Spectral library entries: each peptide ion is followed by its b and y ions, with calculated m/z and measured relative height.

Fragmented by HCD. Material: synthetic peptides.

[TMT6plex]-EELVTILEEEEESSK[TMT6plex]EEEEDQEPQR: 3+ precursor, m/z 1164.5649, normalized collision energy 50
- 175.1190[23.0] = y1
- 303.1775[2.0] = y2
- 359.2128[47.0] = b1
- 400.2303[29.0] = y3
- 488.2554[100.0] = b2
- 529.2729[2.0] = y4
- 601.3395[52.0] = b3
- 657.3315[16.0] = y5
- 700.4079[27.0] = b4
- 772.3584[3.0] = y6
- 801.4556[18.0] = b5
- 901.4010[2.0] = y7
- 914.5396[4.0] = b6
- 1027.6237[2.0] = b7
- 1030.4436[2.0] = y8
- 1159.4862[2.0] = y9

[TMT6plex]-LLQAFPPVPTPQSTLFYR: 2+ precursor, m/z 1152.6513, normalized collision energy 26
- 175.1190[5.0] = y1
- 338.1823[2.0] = y2
- 343.2543[9.0] = b1
- 456.3383[11.0] = b2
- 485.2507[2.0] = y3
- 584.3969[16.0] = b3
- 598.3348[2.0] = y4
- 655.4340[27.0] = b4
- 699.3824[1.0] = y5
- 751.9037[9.0] = y13++
- 802.5024[100.0] = b5
- 899.5552[4.0] = b6
- 1011.5258[3.0] = y8
- 1095.6764[11.0] = b8
- 1209.6262[12.0] = y10
- 1293.7769[2.0] = b10
- 1405.7474[3.0] = y12
- 1502.8002[28.0] = y13
- 1649.8687[2.0] = y14
- 1720.9058[2.0] = y15

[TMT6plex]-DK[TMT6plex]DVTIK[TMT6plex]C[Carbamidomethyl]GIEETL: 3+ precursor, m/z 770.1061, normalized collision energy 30
- 132.1019[10.3] = y1
- 233.1496[25.6] = y2
- 345.1971[15.4] = b1
- 351.7312[3.8] = b2++
- 409.2446[100.0] = b3++
- 458.7788[19.2] = b4++
- 491.2348[1.3] = y4
- 509.3027[21.8] = b5++
- 565.8447[12.8] = b6++
- 744.4736[28.2] = b7++
- 746.4182[2.6] = y11++
- 817.4820[11.5] = b3
- 821.3710[1.3] = y7
- 824.4890[6.4] = b8++
- 852.9997[16.7] = b9++
- 909.5417[16.7] = b10++
- 916.5504[2.6] = b4
- 974.0630[19.2] = b11++
- 982.5605[6.4] = y13++
- 1017.5981[3.8] = b5
- 1038.5844[19.2] = b12++
- 1089.1082[2.6] = b13++
- 1130.6821[5.1] = b6
- 1178.6288[7.7] = y8
- 1291.7129[3.8] = y9
- 1392.7606[3.8] = y10
- 1491.8290[7.7] = y11

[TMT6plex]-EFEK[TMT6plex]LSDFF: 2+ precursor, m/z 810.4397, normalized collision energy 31
- 359.2128[6.0] = b1
- 496.7945[6.0] = b4++
- 506.2812[2.0] = b2
- 553.3365[7.0] = b5++
- 596.8525[6.0] = b6++
- 635.3238[5.0] = b3
- 654.3660[100.0] = b7++
- 727.9002[17.0] = b8++
- 985.5556[4.0] = y6
- 992.5817[1.0] = b4
- 1114.5981[2.0] = y7
- 1261.6666[6.0] = y8

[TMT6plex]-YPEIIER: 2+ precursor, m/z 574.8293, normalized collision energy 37
- 175.1190[96.0] = y1
- 304.1616[6.0] = y2
- 393.2336[55.0] = b1
- 417.2456[5.0] = y3
- 530.3297[32.0] = y4
- 619.3289[70.0] = b3
- 659.3723[6.0] = y5
- 732.4130[68.0] = b4
- 756.4250[100.0] = y6
- 845.4970[23.0] = b5
- 974.5396[25.0] = b6

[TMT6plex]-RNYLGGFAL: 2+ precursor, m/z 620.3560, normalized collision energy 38
- 132.1019[39.0] = y1
- 203.1390[46.0] = y2
- 350.2074[2.0] = y3
- 386.2713[7.0] = b1
- 388.7345[12.0] = b4++
- 417.2452[16.0] = b5++
- 445.7559[79.0] = b6++
- 500.3142[4.0] = b2
- 519.2901[100.0] = b7++
- 554.8087[49.0] = b8++
- 663.3776[5.0] = b3
- 776.4617[6.0] = b4
- 833.4831[6.0] = b5
- 854.4407[1.0] = y8
- 890.5046[34.0] = b6
- 1037.5730[14.0] = b7
- 1108.6101[5.0] = b8

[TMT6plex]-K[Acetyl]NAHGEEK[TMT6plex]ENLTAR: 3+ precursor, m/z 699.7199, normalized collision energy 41
- 175.1190[100.0] = y1
- 347.2037[16.0] = y3
- 361.7110[19.0] = b4++
- 390.2217[20.0] = b5++
- 400.2757[56.0] = b1
- 454.7430[10.0] = b6++
- 460.2878[15.0] = y4
- 514.3187[79.0] = b2
- 519.2643[14.0] = b7++
- 530.8193[17.0] = y7++
- 574.3307[37.0] = y5
- 585.3558[54.0] = b3
- 595.3406[14.0] = y8++
- 688.3726[43.0] = y10++
- 703.3734[14.0] = y6
- 722.4147[35.0] = b4
- 756.9020[41.0] = y11++
- 792.4206[16.0] = y12++
- 819.4360[24.0] = b10++
- 849.4421[39.0] = y13++
- 875.9780[8.0] = b11++
- 908.4788[12.0] = b6
- 926.5019[14.0] = b12++
- 962.0204[28.0] = b13++
- 1037.5214[13.0] = b7
- 1060.6312[10.0] = y7
- 1375.7379[21.0] = y10

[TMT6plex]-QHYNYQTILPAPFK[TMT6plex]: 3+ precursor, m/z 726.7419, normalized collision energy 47
- 120.0811[4.0] = immonium F
- 248.1475[18.0] = b2++
- 310.7021[9.0] = y3++
- 329.6791[23.0] = b3++
- 358.2288[52.0] = b1
- 376.2757[53.0] = y1
- 386.7006[100.0] = b4++
- 468.2323[26.0] = b5++
- 495.2877[83.0] = b2
- 523.3442[28.0] = y2
- 532.2616[4.0] = b6++
- 620.3969[45.0] = y3
- 658.3510[15.0] = b3
- 691.4340[9.0] = y4
- 744.3959[3.0] = b10++
- 772.3940[20.0] = b4
- 788.4868[8.0] = y5
- 935.4573[6.0] = b5
- 1063.5159[2.0] = b6

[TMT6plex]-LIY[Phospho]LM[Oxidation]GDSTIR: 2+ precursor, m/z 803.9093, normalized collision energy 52
- 175.1190[77.0] = y1
- 288.2030[20.0] = y2
- 343.2543[100.0] = b1
- 389.2507[12.0] = y3
- 456.3383[56.0] = b2
- 476.2827[44.0] = y4
- 591.3097[2.0] = y5
- 648.3311[5.0] = y6
- 699.3680[26.0] = b3
- 812.4521[5.0] = b4

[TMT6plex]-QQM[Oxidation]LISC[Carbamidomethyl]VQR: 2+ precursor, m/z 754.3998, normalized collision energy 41
- 175.1190[95.0] = y1
- 303.1775[15.0] = y2
- 358.2288[100.0] = b1
- 402.2459[16.0] = y3
- 486.2874[69.0] = b2
- 562.2766[19.0] = y4
- 633.3228[20.0] = b3
- 649.3086[36.0] = y5
- 746.4068[25.0] = b4
- 762.3927[25.0] = y6
- 859.4909[16.0] = b5
- 875.4767[42.0] = y7

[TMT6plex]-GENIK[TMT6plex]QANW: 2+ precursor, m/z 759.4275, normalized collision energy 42
- 205.0972[3.0] = y1
- 287.1917[18.0] = b1
- 319.1401[2.0] = y2
- 416.2343[39.0] = b2
- 500.8132[31.0] = b5++
- 530.2772[100.0] = b3
- 564.8425[34.0] = b6++
- 600.3611[11.0] = b7++
- 643.3613[50.0] = b4
- 657.3825[15.0] = b8++
- 875.4937[12.0] = y5
- 988.5778[4.0] = y6
- 1000.6191[4.0] = b5
- 1102.6206[4.0] = y7

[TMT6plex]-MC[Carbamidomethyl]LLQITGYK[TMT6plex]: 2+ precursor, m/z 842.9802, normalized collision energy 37
- 361.2107[44.0] = b1
- 376.2757[76.0] = y1
- 521.2413[75.0] = b2
- 539.3391[19.0] = y2
- 596.3605[52.0] = y3
- 634.3254[72.0] = b3
- 697.4082[80.0] = y4
- 747.4095[72.0] = b4
- 810.4922[41.0] = y5
- 875.4680[100.0] = b5
- 938.5508[30.0] = y6
- 988.5521[32.0] = b6
- 1051.6349[23.0] = y7
- 1089.5997[14.0] = b7
- 1146.6212[10.0] = b8
- 1164.7190[9.0] = y8
- 1309.6846[7.0] = b9
- 1324.7496[13.0] = y9

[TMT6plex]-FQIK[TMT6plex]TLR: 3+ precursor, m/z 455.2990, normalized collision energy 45
- 175.1190[100.0] = y1
- 195.1290[5.0] = y3++
- 288.2030[11.0] = y2
- 373.7579[2.0] = y4++
- 377.2386[45.0] = b1
- 389.2507[10.0] = y3
- 430.3000[2.0] = y5++
- 488.3232[19.0] = b4++
- 494.3293[5.0] = y6++
- 505.2972[79.0] = b2
- 538.8470[4.0] = b5++
- 618.3813[17.0] = b3
- 746.5086[4.0] = y4
- 859.5927[2.0] = y5
- 987.6512[3.0] = y6

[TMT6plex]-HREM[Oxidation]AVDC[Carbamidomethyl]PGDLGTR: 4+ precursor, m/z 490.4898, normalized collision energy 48
- 175.1190[53.2] = y1
- 262.1688[8.1] = b2++
- 267.1409[6.5] = b4+++
- 276.1666[8.1] = y2
- 326.6901[21.0] = b3++
- 333.1881[72.6] = y3
- 358.1903[3.2] = y7++
- 367.2291[8.1] = b1
- 400.2078[16.1] = b4++
- 435.7263[17.7] = b5++
- 446.2722[100.0] = y4
- 485.2605[9.7] = b6++
- 542.7740[43.6] = b7++
- 561.2991[24.2] = y5
- 618.3206[24.2] = y6
- 622.7893[3.2] = b8++
- 715.3734[8.1] = y7